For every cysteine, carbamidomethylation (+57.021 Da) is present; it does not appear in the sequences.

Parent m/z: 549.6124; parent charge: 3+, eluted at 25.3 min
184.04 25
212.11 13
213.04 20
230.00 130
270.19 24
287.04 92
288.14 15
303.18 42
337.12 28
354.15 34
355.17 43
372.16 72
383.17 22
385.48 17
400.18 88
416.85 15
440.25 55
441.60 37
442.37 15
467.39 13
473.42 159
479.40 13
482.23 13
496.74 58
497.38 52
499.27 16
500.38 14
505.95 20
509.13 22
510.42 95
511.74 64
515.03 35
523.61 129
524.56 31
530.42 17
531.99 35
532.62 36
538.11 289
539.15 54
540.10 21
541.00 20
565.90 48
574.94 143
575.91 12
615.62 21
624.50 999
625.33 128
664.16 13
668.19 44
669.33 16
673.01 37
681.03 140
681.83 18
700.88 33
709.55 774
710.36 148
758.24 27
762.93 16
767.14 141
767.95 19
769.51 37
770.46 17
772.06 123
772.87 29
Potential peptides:
  NDGIVEHITEVHQR - 99%
Modified residues: none
Formula: C69H111N23O24
Share of listed intensity explained: 60%
Organism: Mycobacterium tuberculosis
Measured neutral mass: 1645.815 Da
Fragment annotation: 624.50 -> y10^2, 709.55 -> y12^2, 473.42 -> y12^3, 574.94 -> y9^2, 767.14 -> y13^2, 681.03 -> y11^2, 230.00 -> b2, 510.42 -> y8^2, 287.04 -> b3, 400.18 -> b4, 440.25 -> y3, 668.19 -> y5, 303.18 -> y2, 769.51 -> y6, 213.04 -> b2-NH3, 770.46 -> y6+i, 669.33 -> y5+i

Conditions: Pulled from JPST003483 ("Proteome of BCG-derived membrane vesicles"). The material is from Mycobacterium tuberculosis variant bovis BCG. The sample: strain: BCG; material: membrane vesicles; extract: SDS-PAGE in-gel tryptic digest. Peptides were generated by digestion with trypsin. Mass spectrometer used: LTQ Orbitrap Velos Pro. Expect fragment mass errors of up to 0.5 m/z.